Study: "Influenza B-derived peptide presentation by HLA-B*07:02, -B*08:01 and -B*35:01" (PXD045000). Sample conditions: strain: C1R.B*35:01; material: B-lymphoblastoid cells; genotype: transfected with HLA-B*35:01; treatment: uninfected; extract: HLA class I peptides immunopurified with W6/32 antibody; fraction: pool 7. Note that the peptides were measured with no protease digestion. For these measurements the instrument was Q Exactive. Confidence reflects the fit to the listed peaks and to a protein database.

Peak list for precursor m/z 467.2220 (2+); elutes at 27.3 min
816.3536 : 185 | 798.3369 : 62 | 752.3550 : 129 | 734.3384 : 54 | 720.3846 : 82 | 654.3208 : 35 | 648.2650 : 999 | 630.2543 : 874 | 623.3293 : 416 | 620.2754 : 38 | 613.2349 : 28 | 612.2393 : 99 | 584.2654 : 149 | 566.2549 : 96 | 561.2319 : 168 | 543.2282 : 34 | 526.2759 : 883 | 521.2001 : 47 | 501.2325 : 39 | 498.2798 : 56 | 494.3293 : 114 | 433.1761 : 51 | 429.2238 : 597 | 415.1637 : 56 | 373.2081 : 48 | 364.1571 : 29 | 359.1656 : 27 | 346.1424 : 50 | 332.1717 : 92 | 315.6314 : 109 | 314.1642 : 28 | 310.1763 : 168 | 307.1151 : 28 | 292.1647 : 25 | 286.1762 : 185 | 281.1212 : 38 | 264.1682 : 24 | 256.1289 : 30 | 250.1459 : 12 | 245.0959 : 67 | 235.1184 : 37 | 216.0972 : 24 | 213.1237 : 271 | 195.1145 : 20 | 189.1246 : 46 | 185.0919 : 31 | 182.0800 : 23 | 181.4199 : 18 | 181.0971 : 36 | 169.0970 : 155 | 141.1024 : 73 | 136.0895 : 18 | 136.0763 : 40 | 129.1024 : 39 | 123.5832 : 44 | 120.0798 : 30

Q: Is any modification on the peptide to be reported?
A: Yes, this peptide has oxidation on M1.

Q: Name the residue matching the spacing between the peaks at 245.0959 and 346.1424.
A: For a gap of 101.0465, the match is threonine (T), with residue mass 101.0477.

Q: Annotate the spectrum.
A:
y_2 +AV	189.1246
y_3 +P	286.1762
y_4 +S	373.2081
b_2 +M[+15.9949]P	245.0959
b_3 +T	346.1424
b_4 +S	433.1761
b_5 +Q	561.2319
b_6 +S	648.2650
b_8 +PA	816.3536
b_2-CH4SO	181.0971
b_4-H2O	415.1637
b_5-H2O	543.2282
b_6-CH4SO	584.2654
b_6-H2O	630.2543
b_8-CH4SO	752.3550
b_8-H2O	798.3369
a_6	620.2754
int(SPA)	256.1289
int(PTSQS)	501.2325

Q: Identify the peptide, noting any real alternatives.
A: M[+15.9949]PTSQSPAV - confident, 99%

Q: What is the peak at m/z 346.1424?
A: Peak at m/z 346.1424, assigned b_3: the first 3 residues (MPT), charge 1+.

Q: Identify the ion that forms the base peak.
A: Ion: b_6. m/z: 648.2650. Corresponds to the first 6 residues (MPTSQS), charge 1+.